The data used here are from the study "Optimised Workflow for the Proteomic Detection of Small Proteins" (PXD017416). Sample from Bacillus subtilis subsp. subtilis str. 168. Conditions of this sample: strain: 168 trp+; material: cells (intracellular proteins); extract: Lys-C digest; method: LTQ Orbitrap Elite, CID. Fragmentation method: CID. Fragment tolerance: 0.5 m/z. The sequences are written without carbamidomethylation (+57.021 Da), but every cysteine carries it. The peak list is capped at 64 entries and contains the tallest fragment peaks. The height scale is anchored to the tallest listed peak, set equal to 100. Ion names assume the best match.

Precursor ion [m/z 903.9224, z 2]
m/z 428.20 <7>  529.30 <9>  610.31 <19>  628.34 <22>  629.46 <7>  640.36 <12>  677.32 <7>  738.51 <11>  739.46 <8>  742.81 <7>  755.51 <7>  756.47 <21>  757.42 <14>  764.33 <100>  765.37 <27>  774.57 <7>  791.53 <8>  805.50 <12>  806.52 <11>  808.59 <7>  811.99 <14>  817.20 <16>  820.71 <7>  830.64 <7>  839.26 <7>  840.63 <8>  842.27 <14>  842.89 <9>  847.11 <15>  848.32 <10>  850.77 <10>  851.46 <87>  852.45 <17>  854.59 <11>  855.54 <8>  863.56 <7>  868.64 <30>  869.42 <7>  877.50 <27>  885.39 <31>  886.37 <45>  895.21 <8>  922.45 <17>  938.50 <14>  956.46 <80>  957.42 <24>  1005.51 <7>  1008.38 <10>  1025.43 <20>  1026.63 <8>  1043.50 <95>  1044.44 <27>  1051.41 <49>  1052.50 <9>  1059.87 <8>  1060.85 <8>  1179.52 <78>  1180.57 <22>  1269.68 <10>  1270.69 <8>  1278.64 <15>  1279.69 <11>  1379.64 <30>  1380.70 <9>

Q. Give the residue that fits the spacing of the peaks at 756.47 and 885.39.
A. Gap 128.92: glutamate (E), residue mass 129.04.

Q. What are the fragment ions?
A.
764.33  y(7)
851.46  y(8)
922.45  y(9)
1051.41  y(10)
1179.52  y(11)
1278.64  y(12)
1379.64  y(13)
428.20  b(4)
529.30  b(5)
628.34  b(6)
756.47  b(7)
885.39  b(8)
956.46  b(9)
1043.50  b(10)
1269.68  b(12)
610.31  b(6)-H2O
938.50  b(9)-H2O
1025.43  b(10)-H2O
629.46  b(6) 13C
765.37  y(7) 13C
852.45  y(8) 13C
957.42  b(9) 13C
1026.63  b(10)-H2O 13C
1044.44  b(10) 13C
1052.50  y(10) 13C
1180.57  y(11) 13C
1270.69  b(12) 13C
1279.69  y(12) 13C
1380.70  y(13) 13C

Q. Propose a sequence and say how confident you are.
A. GQELTVQEASPESFEGV [almost certain, 99%]

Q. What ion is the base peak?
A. That peak, m/z 764.33, is y(7): the last 7 residues (PESFEGV), charge 1+.

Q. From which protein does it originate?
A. Aspartate-semialdehyde dehydrogenase (asd, Q04797), residues 51 to 67.